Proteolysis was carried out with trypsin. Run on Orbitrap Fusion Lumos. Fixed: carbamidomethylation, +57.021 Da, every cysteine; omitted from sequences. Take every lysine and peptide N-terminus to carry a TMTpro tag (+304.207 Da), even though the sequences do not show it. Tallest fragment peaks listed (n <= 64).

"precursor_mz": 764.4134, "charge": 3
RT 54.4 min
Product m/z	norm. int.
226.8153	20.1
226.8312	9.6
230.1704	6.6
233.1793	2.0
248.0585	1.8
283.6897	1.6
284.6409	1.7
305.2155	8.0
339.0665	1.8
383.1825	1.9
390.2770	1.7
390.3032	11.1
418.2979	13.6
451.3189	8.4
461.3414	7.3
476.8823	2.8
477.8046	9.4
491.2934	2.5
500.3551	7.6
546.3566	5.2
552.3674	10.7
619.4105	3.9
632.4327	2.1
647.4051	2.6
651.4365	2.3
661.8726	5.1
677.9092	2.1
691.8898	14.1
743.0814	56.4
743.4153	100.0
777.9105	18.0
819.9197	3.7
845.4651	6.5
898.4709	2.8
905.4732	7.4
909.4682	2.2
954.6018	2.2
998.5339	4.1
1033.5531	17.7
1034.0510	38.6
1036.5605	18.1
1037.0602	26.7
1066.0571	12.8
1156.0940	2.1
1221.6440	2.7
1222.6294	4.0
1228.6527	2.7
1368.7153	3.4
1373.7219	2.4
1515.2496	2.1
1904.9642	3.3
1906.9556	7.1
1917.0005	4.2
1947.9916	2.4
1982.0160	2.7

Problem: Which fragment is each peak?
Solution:
  451.3189 y1+ +K
  552.3674 y2+ +T
  651.4365 y3+ +V
  954.6018 y5+ +RF
  477.8046 y5++
  691.8898 y9++
  418.2979 b1+ +I
  546.3566 b2+ +Q
  647.4051 b3+ +T
  909.4682 b5+ +M(ox)D
  845.4651 b5-CH4SO+
  390.3032 a1+
  619.4105 a3+
  743.0814 parent-CH4SO+++
  305.2155 tag ion
  743.4153 parent-CH4SO+++ isotope

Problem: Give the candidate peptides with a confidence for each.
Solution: IQTM(ox)DNQADRFVTK [99%]

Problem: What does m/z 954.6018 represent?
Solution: The identity of the m/z 954.6018 peak is y5+: the last 5 residues (RFVTK), charge 1+.

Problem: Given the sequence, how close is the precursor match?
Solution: From the calculated m/z, 764.4152, an error of -2.3 ppm follows.